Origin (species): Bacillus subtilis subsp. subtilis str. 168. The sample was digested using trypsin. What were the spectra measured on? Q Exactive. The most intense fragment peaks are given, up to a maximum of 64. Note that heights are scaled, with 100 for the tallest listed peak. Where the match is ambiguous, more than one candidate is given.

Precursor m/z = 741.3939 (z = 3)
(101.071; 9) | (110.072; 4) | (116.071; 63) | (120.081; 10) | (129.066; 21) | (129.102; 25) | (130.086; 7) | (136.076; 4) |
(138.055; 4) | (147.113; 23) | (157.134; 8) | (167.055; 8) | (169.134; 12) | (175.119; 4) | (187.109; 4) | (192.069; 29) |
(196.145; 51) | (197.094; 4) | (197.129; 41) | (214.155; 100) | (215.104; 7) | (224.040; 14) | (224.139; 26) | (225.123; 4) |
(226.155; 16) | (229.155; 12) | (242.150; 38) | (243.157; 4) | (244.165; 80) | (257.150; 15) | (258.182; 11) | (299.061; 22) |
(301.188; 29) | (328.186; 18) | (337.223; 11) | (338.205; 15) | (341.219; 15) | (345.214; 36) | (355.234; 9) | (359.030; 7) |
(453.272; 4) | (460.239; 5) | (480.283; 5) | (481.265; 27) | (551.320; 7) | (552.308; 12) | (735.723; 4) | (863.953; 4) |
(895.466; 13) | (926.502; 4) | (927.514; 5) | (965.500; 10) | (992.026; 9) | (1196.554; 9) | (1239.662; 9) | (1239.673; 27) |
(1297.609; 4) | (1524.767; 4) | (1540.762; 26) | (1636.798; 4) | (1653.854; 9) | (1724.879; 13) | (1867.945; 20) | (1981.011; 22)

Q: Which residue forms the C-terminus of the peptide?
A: K (lysine).

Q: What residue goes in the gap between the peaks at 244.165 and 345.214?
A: The observed gap, 101.049, agrees with the residue mass of threonine (T), 101.048.

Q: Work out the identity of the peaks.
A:
| m/z | ion |
|---|---|
| 147.113 | y1 |
| 244.165 | y2 |
| 345.214 | y3 |
| 460.239 | y4 |
| 1239.673 | y11 |
| 1540.762 | y14 |
| 1653.854 | y15 |
| 1724.879 | y16 |
| 1867.945 | y17 |
| 1981.011 | y18 |
| 242.150 | b2 |
| 355.234 | b3 |
| 129.102 | y1-H2O |
| 130.086 | y1-NH3 |
| 226.155 | y2-H2O |
| 328.186 | y3-NH3 |
| 224.139 | b2-H2O |
| 225.123 | b2-NH3 |
| 337.223 | b3-H2O |
| 338.205 | b3-NH3 |
| 480.283 | b4-H2O |
| 481.265 | b4-NH3 |
| 551.320 | b5-H2O |
| 552.308 | b5-NH3 |
| 965.500 | b9-H2O |
| 101.071 | a1 |
| 214.155 | a2 |
| 735.723 | parent-NH3+++ |
| 187.109 | int E[+14.0157]A-CO |
| 197.094 | int E[+14.0157]A-H2O |
| 215.104 | int E[+14.0157]A |
| 229.155 | int LE[+14.0157]-CO |
| 257.150 | int LE[+14.0157] |

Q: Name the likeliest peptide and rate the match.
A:
1) QILE[+14.0157]AIGEDPNREGLLDTPK | 0.90

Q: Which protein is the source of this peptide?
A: GTP cyclohydrolase 1 (folE, P19465), residues 15 to 34.

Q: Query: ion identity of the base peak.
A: m/z 214.155: a2, the first 2 residues (QI), charge 1+, minus CO.